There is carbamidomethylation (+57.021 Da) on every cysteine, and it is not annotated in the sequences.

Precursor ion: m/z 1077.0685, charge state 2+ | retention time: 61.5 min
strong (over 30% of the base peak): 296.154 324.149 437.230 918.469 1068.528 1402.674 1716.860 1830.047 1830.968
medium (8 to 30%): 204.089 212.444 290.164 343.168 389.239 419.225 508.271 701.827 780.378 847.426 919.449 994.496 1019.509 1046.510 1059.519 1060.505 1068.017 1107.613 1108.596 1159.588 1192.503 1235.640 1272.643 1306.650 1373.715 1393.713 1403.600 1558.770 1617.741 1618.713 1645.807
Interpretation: HWIASGQTLLQASQQDLEK (confident, 99%)
Modified residues: none | Monoisotopic mass: 2152.0913 Da | Precursor mass error: +14.5 ppm | Bonds covered: 10 of 18 | Source protein: Liprin-beta-1 (PPFIBP1, Q86W92) | Location: 670-688 | Protein's organism: Homo sapiens | Observed mass: 2152.122 Da
Explained peaks: y3 389.239 | y7 847.426 | y8 918.469 | y9 1046.510 | y10 1159.588 | y12 1373.715 | y15 1645.807 | y16 1716.860 | b2 324.149 | b3 437.230 | b4 508.271 | b7 780.378 | b9 994.496 | b10 1107.613 | b11 1235.640 | b13 1393.713 | b3-H2O 419.225 | a2 296.154 | p-NH3++ 1068.528

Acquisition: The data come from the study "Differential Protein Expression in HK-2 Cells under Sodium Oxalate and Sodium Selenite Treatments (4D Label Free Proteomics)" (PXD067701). Species of origin: Homo sapiens. Experimental condition: strain: HK-2; material: cells. Protease: trypsin. For these measurements the instrument was Q Exactive and fragmentation was done by HCD.